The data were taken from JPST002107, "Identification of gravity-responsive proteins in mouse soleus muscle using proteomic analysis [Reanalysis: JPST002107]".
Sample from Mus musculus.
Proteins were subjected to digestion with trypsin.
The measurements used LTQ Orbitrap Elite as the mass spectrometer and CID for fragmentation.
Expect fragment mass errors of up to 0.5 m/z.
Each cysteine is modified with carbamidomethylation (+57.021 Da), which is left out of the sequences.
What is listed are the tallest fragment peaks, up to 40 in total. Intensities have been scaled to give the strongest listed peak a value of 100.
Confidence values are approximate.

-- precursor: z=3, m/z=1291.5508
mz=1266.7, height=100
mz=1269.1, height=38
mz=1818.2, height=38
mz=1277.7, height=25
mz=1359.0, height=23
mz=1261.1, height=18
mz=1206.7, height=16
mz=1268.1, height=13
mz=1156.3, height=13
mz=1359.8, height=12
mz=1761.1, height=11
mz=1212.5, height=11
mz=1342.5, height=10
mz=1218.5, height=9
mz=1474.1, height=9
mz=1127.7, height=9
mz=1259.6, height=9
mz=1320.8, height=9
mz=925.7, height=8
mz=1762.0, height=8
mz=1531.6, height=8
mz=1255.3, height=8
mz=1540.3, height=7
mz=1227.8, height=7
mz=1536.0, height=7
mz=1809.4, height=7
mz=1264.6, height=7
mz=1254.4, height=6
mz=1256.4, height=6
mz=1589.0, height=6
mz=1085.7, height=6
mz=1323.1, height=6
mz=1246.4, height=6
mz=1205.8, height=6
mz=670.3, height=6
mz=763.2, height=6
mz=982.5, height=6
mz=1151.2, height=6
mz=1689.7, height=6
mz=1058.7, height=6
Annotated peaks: 763.2 = b16(2+) | 982.5 = b21-H2O(2+) | 1127.7 = b25(2+) | 1156.3 = y10 or b26(2+) | 1266.7 = b12-NH3 or b39(3+) | 1277.7 = b29(2+) | 1359.0 = b30(2+) | 1474.1 = b32(2+) | 1531.6 = b33(2+) | 1589.0 = b34(2+) | 1761.1 = b37(2+) | 1818.2 = b38(2+)
Plausible peptides:
1. GFGSFRFPSGN[Deamidated]QGGAGPSQGSGGGTGGSVYTEDNDDDLYG (confidence 0.15)
2. GFGSFRFPSGNQGGAGPSQ[Deamidated]GSGGGTGGSVYTEDNDDDLYG (confidence 0.05)
3. GFGSFRFPSGNQ[Deamidated]GGAGPSQGSGGGTGGSVYTEDNDDDLYG (confidence 0.05)
4. GFGSFR[Deamidated]FPSGNQGGAGPSQGSGGGTGGSVYTEDNDDDLYG (confidence 0.05)
The peaks do not settle the modification site.
Neutral mass: 3871.631 Da